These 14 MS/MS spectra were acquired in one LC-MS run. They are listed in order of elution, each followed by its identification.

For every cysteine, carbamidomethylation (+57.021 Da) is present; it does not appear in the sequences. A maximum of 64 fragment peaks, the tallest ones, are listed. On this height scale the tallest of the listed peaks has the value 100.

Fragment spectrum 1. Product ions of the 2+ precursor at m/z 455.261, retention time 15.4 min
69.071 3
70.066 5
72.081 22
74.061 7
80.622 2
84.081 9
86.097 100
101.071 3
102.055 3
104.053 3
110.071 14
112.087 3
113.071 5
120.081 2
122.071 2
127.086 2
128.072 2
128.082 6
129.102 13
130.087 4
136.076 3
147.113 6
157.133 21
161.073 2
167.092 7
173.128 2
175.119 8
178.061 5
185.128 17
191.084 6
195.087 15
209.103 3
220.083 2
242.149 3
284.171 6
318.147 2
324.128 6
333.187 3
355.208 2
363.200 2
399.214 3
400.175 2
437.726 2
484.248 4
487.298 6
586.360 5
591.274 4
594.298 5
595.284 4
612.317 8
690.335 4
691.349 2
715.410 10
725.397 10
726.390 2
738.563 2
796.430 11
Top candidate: IAIQEAHK
ID confidence: secure, 99%
Not ruled out: n/a
Bonds covered: 6 of 7
Peak labels: 86.097 = imm L/I, 157.133 = a2, 185.128 = b2, 110.071 = imm H, 129.102 = y1-18, 796.430 = y7, 725.397 = y6, 84.081 = imm K-17, 147.113 = y1, 284.171 = y2, 594.298 = y5-18, 130.087 = y1-17, 484.248 = y4, 595.284 = y5-17, 102.055 = imm E, 242.149 = internal IQ, 209.103 = internal AH, 101.071 = imm Q, 363.200 = y6^2, 355.208 = y3

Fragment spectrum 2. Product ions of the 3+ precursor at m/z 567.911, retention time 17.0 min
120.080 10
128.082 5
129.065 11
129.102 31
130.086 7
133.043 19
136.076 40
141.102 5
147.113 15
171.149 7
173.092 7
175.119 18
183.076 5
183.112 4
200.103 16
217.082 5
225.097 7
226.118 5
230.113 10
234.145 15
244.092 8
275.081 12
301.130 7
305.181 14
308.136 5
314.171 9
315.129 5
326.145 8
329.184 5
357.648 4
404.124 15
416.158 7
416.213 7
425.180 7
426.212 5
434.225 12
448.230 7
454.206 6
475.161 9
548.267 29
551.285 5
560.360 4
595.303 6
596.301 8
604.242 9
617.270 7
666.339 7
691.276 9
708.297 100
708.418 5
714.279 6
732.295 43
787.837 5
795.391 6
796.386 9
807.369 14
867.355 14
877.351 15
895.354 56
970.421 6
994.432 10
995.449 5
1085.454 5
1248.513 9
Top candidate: GATSHYDYVCNEASK
ID confidence: secure, 99%
Not ruled out: n/a
Bonds covered: 12 of 14
Peak labels: 708.297 = y6, 895.354 = b8, 732.295 = b7, 136.076 = imm Y, 129.102 = y1-18, 548.267 = y5, 133.043 = imm C(cam), 147.113 = y1, 234.145 = y2, 404.124 = internal CNE, 877.351 = b8-18, 305.181 = y3, 807.369 = y7, 434.225 = y4, 275.081 = internal CN, 129.065 = b2, 230.113 = b3, 994.432 = b9, 691.276 = y6-17, 1248.513 = y10, 475.161 = internal CNEA, 244.092 = internal NE, 326.145 = internal TSH, 617.270 = b6, 301.130 = internal HY, 225.097 = internal SH, 416.158 = internal HYD, 130.086 = y1-17, 173.092 = internal AT, 416.213 = y4-18, 454.206 = b5, 714.279 = b7-18, 970.421 = y8, 1085.454 = y9, 308.136 = internal TSH-18, 315.129 = internal NEA, 426.212 = a5, 357.648 = b7-18^2

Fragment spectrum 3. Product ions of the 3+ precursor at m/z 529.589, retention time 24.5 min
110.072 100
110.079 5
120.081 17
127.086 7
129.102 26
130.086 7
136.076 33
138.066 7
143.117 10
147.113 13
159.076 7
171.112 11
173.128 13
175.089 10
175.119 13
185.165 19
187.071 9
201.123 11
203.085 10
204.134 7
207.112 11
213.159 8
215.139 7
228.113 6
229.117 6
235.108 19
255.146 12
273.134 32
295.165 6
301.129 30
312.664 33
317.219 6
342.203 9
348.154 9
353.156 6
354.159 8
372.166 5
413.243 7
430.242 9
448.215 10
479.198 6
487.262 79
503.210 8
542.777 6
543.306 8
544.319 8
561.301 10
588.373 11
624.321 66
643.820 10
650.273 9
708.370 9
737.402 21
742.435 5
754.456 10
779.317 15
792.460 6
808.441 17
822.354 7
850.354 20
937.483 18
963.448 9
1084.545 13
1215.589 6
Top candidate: HYAMFEAIHGSAPR
ID confidence: secure, 99%
Not ruled out: n/a
Bonds covered: 10 of 13
Peak labels: 110.072 = imm H, 487.262 = y5, 624.321 = y6, 312.664 = y6^2, 136.076 = imm Y, 273.134 = a2, 301.129 = b2, 737.402 = y7, 850.354 = b7, 235.108 = internal YA, 937.483 = y9, 120.081 = imm F, 808.441 = y8, 779.317 = b6, 1084.545 = y10, 175.119 = y1, 255.146 = y2-17, 207.112 = y4-17^2, 175.089 = internal AM-28, 643.820 = y12^2, 203.085 = internal AM, 430.242 = y4, 963.448 = b8, 348.154 = internal FEA, 650.273 = b5, 354.159 = b3-18, 503.210 = b4, 159.076 = internal SA, 822.354 = a7, 1215.589 = y11, 542.777 = y10^2, 479.198 = internal AMFE, 353.156 = internal HGSA, 372.166 = b3

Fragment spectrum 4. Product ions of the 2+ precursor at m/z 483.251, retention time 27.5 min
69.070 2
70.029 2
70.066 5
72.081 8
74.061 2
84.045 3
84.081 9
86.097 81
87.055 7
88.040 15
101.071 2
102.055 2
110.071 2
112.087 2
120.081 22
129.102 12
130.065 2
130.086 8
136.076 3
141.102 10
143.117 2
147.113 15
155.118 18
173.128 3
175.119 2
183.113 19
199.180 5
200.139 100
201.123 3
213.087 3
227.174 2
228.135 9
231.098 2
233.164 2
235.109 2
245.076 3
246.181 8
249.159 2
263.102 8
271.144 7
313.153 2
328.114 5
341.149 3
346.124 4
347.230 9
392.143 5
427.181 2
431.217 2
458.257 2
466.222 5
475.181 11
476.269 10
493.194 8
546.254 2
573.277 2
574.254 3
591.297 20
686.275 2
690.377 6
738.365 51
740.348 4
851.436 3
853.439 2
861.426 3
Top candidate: NIFDETVK
ID confidence: secure, 99%
Not ruled out: n/a
Bonds covered: 6 of 7
Peak labels: 200.139 = a2, 86.097 = imm L/I, 738.365 = y6, 120.081 = imm F, 591.297 = y5, 183.113 = internal TV-18, 88.040 = imm D, 147.113 = y1, 129.102 = y1-18, 476.269 = y4, 84.081 = imm K-17, 347.230 = y3, 228.135 = b2, 263.102 = internal FD, 72.081 = imm V, 493.194 = internal FDET, 130.086 = y1-17, 246.181 = y2, 87.055 = a1, 392.143 = internal FDE, 328.114 = internal DET-18, 346.124 = internal DET, 84.045 = imm E-18, 213.087 = internal ET-18, 201.123 = internal TV, 245.076 = internal DE, 173.128 = internal TV-28, 102.055 = imm E, 231.098 = internal ET, 74.061 = imm T, 235.109 = internal FD-28, 458.257 = y4-18

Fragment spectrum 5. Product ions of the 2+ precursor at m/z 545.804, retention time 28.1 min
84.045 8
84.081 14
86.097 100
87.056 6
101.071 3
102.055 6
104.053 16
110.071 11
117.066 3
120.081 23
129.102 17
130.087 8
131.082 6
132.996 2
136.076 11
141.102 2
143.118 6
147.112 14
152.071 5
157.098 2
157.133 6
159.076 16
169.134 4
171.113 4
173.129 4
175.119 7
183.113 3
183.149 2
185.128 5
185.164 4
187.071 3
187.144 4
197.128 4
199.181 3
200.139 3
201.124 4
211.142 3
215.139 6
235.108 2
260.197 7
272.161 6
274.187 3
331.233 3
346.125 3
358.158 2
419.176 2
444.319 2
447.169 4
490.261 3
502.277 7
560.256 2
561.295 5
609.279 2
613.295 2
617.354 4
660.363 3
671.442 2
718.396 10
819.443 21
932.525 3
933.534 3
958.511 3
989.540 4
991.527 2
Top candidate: TGLTTDEILK
ID confidence: secure, 99%
Not ruled out: n/a
Bonds covered: 7 of 9
Peak labels: 86.097 = imm L/I, 819.443 = y7, 129.102 = y1-18, 159.076 = b2, 147.112 = y1, 84.081 = imm K-17, 718.396 = y6, 84.045 = imm E-18, 130.087 = y1-17, 260.197 = y2, 272.161 = b3, 102.055 = imm E, 143.118 = internal GL-28, 215.139 = internal LT, 131.082 = a2, 187.144 = internal LT-28, 171.113 = internal GL, 989.540 = y9, 447.169 = internal TTDE, 617.354 = y5, 197.128 = internal LT-18, 346.125 = internal TDE, 933.534 = y8 M+1, 932.525 = y8, 358.158 = internal DEI

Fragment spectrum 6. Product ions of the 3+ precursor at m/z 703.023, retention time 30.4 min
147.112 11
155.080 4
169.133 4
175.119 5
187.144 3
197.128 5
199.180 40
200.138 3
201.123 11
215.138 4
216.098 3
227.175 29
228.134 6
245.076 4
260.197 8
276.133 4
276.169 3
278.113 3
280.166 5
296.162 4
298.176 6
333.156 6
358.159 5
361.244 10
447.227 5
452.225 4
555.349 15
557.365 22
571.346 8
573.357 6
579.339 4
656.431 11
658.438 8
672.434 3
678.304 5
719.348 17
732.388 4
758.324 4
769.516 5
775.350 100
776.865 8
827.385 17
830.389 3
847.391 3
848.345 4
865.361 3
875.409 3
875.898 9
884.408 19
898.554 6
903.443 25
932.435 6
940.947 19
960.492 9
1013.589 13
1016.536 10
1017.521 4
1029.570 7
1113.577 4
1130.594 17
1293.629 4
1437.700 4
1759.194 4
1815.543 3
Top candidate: LLLNTDGSYNLKPACSNAR
ID confidence: secure, 99%
Not ruled out: n/a
Bonds covered: 12 of 18
Peak labels: 775.350 = y7, 199.180 = a2, 227.175 = b2, 903.443 = y8, 884.408 = y16^2, 940.947 = y17^2, 827.385 = y15^2, 719.348 = y13^2, 555.349 = b5, 1016.536 = y9, 875.898 = y16-17^2, 776.865 = y14^2, 932.435 = y17-17^2, 228.134 = internal LN, 175.119 = y1, 447.227 = y4, 678.304 = y6, 758.324 = y7-17, 1293.629 = y11, 452.225 = y8^2, 1437.700 = y13, 216.098 = internal NT, 875.409 = y16-18^2, 278.113 = internal YN, 200.138 = internal LN-28

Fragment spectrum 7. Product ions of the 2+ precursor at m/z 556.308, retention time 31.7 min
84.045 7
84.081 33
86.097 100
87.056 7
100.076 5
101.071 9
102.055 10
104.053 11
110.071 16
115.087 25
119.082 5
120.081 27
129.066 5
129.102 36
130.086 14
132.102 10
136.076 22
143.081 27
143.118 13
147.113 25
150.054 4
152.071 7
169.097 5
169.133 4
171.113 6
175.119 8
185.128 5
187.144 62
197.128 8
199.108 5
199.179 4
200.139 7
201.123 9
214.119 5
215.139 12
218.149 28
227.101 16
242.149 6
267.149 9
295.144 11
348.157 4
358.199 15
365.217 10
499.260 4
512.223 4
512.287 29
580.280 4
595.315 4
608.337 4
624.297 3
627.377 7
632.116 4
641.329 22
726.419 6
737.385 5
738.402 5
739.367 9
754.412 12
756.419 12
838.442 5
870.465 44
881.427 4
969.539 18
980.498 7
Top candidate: AAVNERLPEL
ID confidence: secure, 99%
Not ruled out: n/a
Bonds covered: 7 of 9
Peak labels: 86.097 = imm L/I, 870.465 = y7, 512.287 = y9-17^2, 143.081 = b2, 115.087 = a2, 641.329 = b6, 969.539 = y8, 358.199 = y3, 756.419 = y6, 754.412 = b7, 132.102 = y1, 102.055 = imm E, 84.045 = imm E-18, 980.498 = b9, 87.056 = imm N, 627.377 = y5, 242.149 = b3, 726.419 = a7, 737.385 = b7-17, 738.402 = y6-18, 499.260 = internal VNER

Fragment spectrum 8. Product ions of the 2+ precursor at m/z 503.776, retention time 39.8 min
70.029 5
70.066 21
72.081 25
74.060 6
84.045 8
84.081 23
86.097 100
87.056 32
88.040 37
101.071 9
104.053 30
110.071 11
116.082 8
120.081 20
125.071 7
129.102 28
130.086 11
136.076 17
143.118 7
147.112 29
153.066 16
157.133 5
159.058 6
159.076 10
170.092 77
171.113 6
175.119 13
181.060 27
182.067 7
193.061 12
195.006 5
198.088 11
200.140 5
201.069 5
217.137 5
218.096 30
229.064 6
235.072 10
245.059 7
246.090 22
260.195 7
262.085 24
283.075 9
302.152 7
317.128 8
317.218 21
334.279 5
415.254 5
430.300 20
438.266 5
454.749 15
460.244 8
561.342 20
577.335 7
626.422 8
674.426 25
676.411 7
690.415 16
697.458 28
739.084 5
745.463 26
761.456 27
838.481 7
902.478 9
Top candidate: NMALM[+15.9949]LGIK
ID confidence: probable, 85%
Not ruled out: NM[+15.9949]ALMLGIK (outside chance, 15%)
Bonds covered: 7 of 8
Peak labels, assuming the first: 86.097 = imm L/I, 87.056 = a1, 218.096 = a2, 104.053 = imm M, 147.112 = y1, 129.102 = y1-18, 697.458 = y7-64, 761.456 = y7, 84.081 = imm K-17, 246.090 = b2, 317.218 = y3, 430.300 = y4, 690.415 = y6, 130.086 = y1-17, 317.128 = b3, 626.422 = y6-64, 577.335 = y5, 260.195 = y2, 229.064 = b2-17

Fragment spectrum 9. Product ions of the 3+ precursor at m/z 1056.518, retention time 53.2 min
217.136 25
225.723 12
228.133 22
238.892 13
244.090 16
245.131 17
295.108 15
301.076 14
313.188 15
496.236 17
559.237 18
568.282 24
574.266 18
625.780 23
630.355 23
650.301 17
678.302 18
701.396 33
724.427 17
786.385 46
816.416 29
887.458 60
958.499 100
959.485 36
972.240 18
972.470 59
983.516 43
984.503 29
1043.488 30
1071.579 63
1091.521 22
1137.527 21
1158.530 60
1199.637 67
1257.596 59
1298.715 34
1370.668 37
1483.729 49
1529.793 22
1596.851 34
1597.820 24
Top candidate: LMPSNQCHVTNVKDNMVQIAADAAEAAIR
ID confidence: probable, 90%
Not ruled out: n/a
Bonds covered: 9 of 28
Peak labels: 958.499 = y10, 1199.637 = y12, 1071.579 = y11, 887.458 = y9, 1298.715 = y13, 701.396 = y7, 816.416 = y8, 217.136 = a2, 630.355 = y6, 245.131 = b2, 313.188 = internal QIA

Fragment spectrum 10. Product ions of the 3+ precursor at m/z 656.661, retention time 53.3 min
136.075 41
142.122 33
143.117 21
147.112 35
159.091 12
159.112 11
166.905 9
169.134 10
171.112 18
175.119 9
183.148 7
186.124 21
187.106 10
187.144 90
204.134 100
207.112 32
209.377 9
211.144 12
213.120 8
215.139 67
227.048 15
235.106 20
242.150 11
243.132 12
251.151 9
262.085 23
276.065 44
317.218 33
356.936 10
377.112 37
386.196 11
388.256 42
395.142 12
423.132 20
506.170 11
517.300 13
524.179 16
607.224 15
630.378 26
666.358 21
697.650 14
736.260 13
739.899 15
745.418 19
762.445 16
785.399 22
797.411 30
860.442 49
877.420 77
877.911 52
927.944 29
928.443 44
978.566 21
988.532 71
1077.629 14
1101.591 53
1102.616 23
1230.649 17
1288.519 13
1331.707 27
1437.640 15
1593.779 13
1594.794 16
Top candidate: ITCDFTELKDDLEALGK
ID confidence: secure, 99%
Not ruled out: n/a
Bonds covered: 15 of 16
Peak labels: 204.134 = y2, 187.144 = a2, 877.420 = y15^2, 988.532 = y9, 215.139 = b2, 860.442 = y8, 928.443 = y16^2 M+1, 276.065 = internal CD, 388.256 = y4, 377.112 = internal TCD, 147.112 = y1, 317.218 = y3, 797.411 = y14^2, 927.944 = y16^2, 1331.707 = y12, 630.378 = y6, 262.085 = internal TC, 666.358 = y12^2, 143.117 = internal LG-28, 186.124 = y2-18, 423.132 = internal CDF, 745.418 = y7, 171.112 = internal LG, 1230.649 = y11, 1594.794 = y14 M+1, 524.179 = internal TCDF, 739.899 = y13^2, 1593.779 = y14, 517.300 = y5, 243.132 = internal EL, 242.150 = internal ALG, 159.112 = y3^2, 187.106 = y2-17

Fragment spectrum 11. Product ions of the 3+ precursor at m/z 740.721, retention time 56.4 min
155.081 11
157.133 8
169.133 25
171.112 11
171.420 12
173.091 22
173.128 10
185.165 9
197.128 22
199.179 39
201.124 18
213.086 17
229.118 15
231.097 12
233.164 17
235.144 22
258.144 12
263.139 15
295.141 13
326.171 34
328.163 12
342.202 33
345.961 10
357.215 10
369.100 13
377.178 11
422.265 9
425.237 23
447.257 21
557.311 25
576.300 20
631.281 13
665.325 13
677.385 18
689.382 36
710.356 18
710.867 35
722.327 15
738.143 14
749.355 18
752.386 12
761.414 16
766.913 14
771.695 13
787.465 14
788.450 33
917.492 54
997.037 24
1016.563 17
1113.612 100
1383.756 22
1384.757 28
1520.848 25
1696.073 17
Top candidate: VYNFSAGPSALPVEVLETAQK
ID confidence: secure, 99%
Not ruled out: n/a
Bonds covered: 10 of 20
Peak labels: 1113.612 = y10, 917.492 = y8, 689.382 = y6, 326.171 = internal PVE, 342.202 = internal EVL, 788.450 = y7, 1384.757 = y13, 169.133 = internal PV-28, 557.311 = y10^2, 425.237 = internal PVEV, 173.091 = internal TA, 197.128 = internal PV, 235.144 = a2, 447.257 = y4, 576.300 = y5, 201.124 = internal VE-28, 1016.563 = y9, 213.086 = internal ET-18, 761.414 = y15-17^2, 263.139 = b2, 229.118 = internal VE, 231.097 = internal ET, 258.144 = y2-17, 155.081 = internal GP, 377.178 = b3

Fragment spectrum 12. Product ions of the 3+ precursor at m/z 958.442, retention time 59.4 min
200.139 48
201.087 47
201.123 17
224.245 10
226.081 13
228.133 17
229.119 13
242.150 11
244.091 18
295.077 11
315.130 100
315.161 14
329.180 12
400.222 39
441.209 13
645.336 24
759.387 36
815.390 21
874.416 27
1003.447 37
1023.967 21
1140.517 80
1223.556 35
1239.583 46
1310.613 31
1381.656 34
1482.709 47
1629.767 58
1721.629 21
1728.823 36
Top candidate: AENIGDDIDMAVFTAAVHEDNPEMIR
ID confidence: secure, 99%
Not ruled out: n/a
Bonds covered: 14 of 25
Peak labels: 315.130 = b3, 1140.517 = y9, 1629.767 = y14, 200.139 = internal NI-28, 1482.709 = y13, 201.087 = b2, 1239.583 = y10, 1003.447 = y8, 1728.823 = y15, 759.387 = y6, 1223.556 = y22^2, 1381.656 = y12, 1310.613 = y11, 874.416 = y7, 645.336 = y5, 815.390 = y14^2, 244.091 = internal EN, 228.133 = internal NI, 201.123 = internal DI-28, 226.081 = internal EN-18, 229.119 = internal DI, 242.150 = internal AAV

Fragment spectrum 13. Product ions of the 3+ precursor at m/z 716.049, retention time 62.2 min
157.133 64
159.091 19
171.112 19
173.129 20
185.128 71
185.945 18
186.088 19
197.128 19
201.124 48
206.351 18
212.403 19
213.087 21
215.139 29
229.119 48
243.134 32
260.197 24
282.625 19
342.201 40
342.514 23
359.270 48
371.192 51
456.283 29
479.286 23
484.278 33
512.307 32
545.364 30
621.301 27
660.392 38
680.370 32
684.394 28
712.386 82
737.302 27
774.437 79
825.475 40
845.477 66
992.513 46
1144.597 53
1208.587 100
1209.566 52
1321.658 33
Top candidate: LAEGIVELISEM[+15.9949]ANDSVVIK
ID confidence: secure, 99%
Not ruled out: n/a
Bonds covered: 13 of 19
Peak labels: 1208.587 = y11, 712.386 = b7, 774.437 = y7, 185.128 = b2, 845.477 = y8, 157.133 = a2, 371.192 = b4, 229.119 = internal VE, 359.270 = y3, 201.124 = internal IS, 992.513 = y9, 825.475 = b8, 342.201 = internal IVE, 660.392 = y6, 484.278 = b5, 1321.658 = y12, 243.134 = internal EL, 545.364 = y5, 456.283 = a5, 215.139 = internal EL-28, 684.394 = a7, 260.197 = y2, 173.129 = internal IS-28, 186.088 = internal AN, 171.112 = internal GI

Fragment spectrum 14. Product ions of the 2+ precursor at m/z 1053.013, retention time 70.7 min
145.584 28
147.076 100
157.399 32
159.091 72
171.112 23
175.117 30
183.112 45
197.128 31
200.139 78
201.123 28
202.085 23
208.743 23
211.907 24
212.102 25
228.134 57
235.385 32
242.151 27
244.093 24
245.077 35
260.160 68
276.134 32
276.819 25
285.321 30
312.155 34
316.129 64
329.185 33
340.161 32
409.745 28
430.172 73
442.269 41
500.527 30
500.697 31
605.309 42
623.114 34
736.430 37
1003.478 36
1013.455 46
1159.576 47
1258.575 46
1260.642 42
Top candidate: GLASLCVGGGMGVASVWENLQ
ID confidence: probable, 90%
Not ruled out: n/a
Bonds covered: 8 of 20
Peak labels: 147.076 = y1, 430.172 = internal WEN, 159.091 = imm W, 260.160 = y2, 228.134 = internal GVA, 1159.576 = b13, 442.269 = b5, 1003.478 = b11, 329.185 = b4, 242.151 = b3, 171.112 = b2

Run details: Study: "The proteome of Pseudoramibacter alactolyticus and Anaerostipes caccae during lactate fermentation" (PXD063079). The study's record names Anaerostipes caccae and Pseudoramibacter alactolyticus. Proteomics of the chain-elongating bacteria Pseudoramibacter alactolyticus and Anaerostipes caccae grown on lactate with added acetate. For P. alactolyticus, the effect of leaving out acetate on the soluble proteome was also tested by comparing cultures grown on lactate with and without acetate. Mid-exponential cell pellets lysed by bead beating in deoxycholate/B-PER, TCA precipitation, reduction/alkylation, trypsin digestion, C18 tip cleanup; label-free nanoLC-MS/MS on Q Exactive, C18, positive mode, Top10 DDA. Experimental condition: material: cells; time: mid-exponential phase. Proteins were subjected to digestion with trypsin. The fragmentation method was HCD, and the measurements were made on Q Exactive.